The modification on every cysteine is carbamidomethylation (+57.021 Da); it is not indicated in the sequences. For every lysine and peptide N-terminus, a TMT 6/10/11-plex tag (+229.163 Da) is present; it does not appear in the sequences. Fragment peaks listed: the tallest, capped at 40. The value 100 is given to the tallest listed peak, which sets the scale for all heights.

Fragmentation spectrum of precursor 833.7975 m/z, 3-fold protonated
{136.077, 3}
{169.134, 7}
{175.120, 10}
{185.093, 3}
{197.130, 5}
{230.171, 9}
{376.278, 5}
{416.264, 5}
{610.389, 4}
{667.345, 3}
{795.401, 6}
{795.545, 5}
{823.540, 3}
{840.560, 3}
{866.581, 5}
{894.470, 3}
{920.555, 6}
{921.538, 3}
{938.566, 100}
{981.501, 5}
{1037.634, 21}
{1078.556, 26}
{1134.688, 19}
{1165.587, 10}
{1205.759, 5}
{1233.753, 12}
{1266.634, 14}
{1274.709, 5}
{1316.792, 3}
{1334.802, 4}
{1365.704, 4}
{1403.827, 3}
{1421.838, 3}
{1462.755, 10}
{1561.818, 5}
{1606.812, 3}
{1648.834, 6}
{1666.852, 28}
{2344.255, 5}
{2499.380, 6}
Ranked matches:
1. LRQPVDVPVTSPSVQTEVYR (near certain, 99%)
Mods: only the fixed ones
Elemental formula: C108[13C]4H184N29[15N]O34
Error: +0.4 ppm
Cleavages seen: 12 of 19
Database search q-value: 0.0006
Organism: Cupriavidus necator
Fragment ions: imm(Y) (136.077), internal PV-CO (169.134), y1 (175.120), internal SP (185.093), internal PV (197.130), cleaved tag (230.171), b3-NH3 (610.389), y5 (667.345), y6 (795.401), a5 (795.545), b5 (823.540), y7 (894.470), b6-H2O (920.555), b6-NH3 (921.538), b6 (938.566), y8 (981.501), b7 (1037.634), y9 (1078.556), b8 (1134.688), y10 (1165.587), a9 (1205.759), b9 (1233.753), y11 (1266.634), b10-H2O (1316.792), b10 (1334.802), y12 (1365.704), b11-H2O (1403.827), b11 (1421.838), y13 (1462.755), y14 (1561.818), parent (2499.380)

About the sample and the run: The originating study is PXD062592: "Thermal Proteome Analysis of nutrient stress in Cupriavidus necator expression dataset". This one is from Cupriavidus necator H16. Proteins were proteolysed with trypsin. Source instrument: Q Exactive. Fragments with a clear isotope pattern were recalculated as singly charged ions.